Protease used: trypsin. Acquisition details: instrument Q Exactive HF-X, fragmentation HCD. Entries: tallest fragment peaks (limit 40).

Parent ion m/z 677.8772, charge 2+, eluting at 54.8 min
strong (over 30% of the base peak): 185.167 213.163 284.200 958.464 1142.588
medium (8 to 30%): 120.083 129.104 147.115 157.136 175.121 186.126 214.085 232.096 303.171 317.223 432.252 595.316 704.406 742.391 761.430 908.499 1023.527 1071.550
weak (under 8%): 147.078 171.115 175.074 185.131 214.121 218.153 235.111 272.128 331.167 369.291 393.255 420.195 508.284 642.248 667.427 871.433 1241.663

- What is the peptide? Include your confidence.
  IVAISEFYDVAK
Conf.: almost certain, 99%

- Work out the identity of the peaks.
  {"Imm-F": 120.083, "y1-18": 129.104, "y1": 147.115, "int AI-28": 157.136, "int VA": 171.115, "int AI": 185.131, "a2": 185.167, "b2": 213.163, "y2": 218.153, "b3": 284.200, "y3": 317.223, "y4": 432.252, "y5": 595.316, "y6": 742.391, "y7": 871.433, "y8": 958.464, "y9": 1071.550, "y10": 1142.588, "y11": 1241.663}
Likely co-fragmented peptide: SSGVDFGPVDFVK, charge 2, m/z 677.35; its peaks: b2 175.074, b3 232.096, b4 331.167, y3 393.255, y4 508.284, y6 704.406, y7 761.430, y8 908.499, y9 1023.527